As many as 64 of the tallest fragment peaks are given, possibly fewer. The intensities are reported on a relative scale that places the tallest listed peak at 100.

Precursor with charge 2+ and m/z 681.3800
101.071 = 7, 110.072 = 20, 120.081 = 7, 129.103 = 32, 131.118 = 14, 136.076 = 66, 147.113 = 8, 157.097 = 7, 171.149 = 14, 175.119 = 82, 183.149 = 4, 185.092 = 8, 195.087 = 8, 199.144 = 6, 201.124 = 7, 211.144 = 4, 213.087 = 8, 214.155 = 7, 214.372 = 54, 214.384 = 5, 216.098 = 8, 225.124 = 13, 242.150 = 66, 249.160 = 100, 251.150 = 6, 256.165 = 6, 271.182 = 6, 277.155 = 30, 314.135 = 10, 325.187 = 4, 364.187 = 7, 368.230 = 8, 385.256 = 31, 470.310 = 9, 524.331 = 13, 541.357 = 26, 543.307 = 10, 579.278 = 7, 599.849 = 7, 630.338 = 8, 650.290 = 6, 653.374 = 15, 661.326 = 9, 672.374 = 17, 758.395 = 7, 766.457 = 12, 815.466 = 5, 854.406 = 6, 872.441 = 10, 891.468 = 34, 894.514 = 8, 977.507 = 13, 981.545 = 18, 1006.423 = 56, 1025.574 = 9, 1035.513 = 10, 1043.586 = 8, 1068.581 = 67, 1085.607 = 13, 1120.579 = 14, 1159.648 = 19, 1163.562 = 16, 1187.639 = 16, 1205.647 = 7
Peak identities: 175.119 = y1 +R; 385.256 = y3 +PI; 541.357 = y4 +R; 1085.607 = y9; 543.307 = y9++; 599.849 = y10++ +I; 277.155 = b2 +YI; 364.187 = b3 +S; 579.278 = b5 +SQ; 977.507 = b8 +IER; 1187.639 = b10 +PI; 368.230 = y3-NH3; 524.331 = y4-NH3; 653.374 = y5-NH3; 766.457 = y6-NH3; 894.514 = y7-NH3; 981.545 = y8-NH3; 1068.581 = y9-NH3; 249.160 = a2; 1159.648 = a10; 672.374 = precursor-H2O++; 183.149 = int. PI-CO; 201.124 = int. IS; 211.144 = int. PI; 214.155 = int. QI-CO; 216.098 = int. SQ; 242.150 = int. QI; 101.071 = imm. Q; 136.076 = imm. Y
Sequence: YISSQIERPIR 0.99
Calculated monoisotopic mass: 1360.7463 Da
Intensity explained: 60%
Bond coverage: 7 of 10
Measured neutral mass: 1360.745 Da

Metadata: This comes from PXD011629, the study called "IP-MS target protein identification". Conditions of this sample: material: SDS-PAGE gel band of immunoprecipitate; treatment: immunoprecipitation with monoclonal antibody; extract: antibody pull-down, in-gel digest. The protein sample was treated with trypsin for digestion. Fragmented by HCD.